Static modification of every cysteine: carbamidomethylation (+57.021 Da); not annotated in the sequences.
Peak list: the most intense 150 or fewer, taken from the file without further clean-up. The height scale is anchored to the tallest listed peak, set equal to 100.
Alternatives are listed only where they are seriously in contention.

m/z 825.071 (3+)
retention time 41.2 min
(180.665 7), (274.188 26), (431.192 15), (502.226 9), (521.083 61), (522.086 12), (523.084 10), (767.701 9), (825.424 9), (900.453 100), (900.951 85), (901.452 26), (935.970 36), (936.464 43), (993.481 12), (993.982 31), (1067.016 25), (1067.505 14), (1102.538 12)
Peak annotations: 274.188: y2, 900.453: y16(2+), 935.970: y17(2+), 993.481: y18(2+), 1067.016: y19(2+), 1102.538: y20(2+), 431.192: internal-PAFD, 502.226: internal-PAFDA, 900.951: y16(2+) M+1, 901.452: y16(2+) M+2, 936.464: y17(2+) M+1
Rank 1: TAPAFDAPGAETPDAERYPIEVR (good)
Calculated monoisotopic mass: 2472.1921 Da
Organism: Caulobacter vibrioides

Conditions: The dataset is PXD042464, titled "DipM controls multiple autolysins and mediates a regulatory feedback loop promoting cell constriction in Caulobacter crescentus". Species: Caulobacter vibrioides. Enzyme: trypsin. The mass spectrometer used was Q Exactive Plus, with HCD as the fragmentation method.